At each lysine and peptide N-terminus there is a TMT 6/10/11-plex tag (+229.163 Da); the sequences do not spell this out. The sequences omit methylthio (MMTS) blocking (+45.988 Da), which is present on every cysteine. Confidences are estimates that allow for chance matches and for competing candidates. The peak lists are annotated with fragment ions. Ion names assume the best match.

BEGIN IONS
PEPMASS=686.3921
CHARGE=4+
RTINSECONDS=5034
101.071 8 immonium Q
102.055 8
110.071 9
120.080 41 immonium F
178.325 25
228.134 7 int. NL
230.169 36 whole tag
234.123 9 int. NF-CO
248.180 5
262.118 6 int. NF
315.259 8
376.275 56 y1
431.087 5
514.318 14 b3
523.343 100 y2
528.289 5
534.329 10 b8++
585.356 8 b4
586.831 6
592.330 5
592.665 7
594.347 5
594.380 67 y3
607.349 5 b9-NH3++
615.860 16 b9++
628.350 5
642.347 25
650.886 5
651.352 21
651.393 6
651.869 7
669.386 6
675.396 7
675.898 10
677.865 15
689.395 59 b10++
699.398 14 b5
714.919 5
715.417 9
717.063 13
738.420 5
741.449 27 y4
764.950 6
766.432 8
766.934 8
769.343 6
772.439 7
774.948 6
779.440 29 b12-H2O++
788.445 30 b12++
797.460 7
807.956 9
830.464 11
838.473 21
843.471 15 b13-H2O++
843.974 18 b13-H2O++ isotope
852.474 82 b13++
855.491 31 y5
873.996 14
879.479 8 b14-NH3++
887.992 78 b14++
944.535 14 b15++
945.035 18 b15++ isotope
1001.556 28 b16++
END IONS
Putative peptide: GNLANVIRYFPTQALNFAFK, 99%
Modifications: only the fixed ones; Elemental formula: C124[13C]8H202N30[15N]2O31; Error: -1.1 ppm; Share of listed intensity explained: 72%

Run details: The sample analysed here came from Mus musculus. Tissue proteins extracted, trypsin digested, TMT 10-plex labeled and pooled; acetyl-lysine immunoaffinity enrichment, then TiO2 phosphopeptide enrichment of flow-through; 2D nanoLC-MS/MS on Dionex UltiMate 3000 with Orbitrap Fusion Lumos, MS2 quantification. Recorded for this sample: strain: C57BL/6J; material: quadriceps muscle; extract: TiO2 phosphopeptide enrichment (acetyl-lysine flow-through); sex: female; mixed groups: young, aged, aged + Corylin, pooled reference. Digestion protease: trypsin. Data were collected on Orbitrap Fusion Lumos.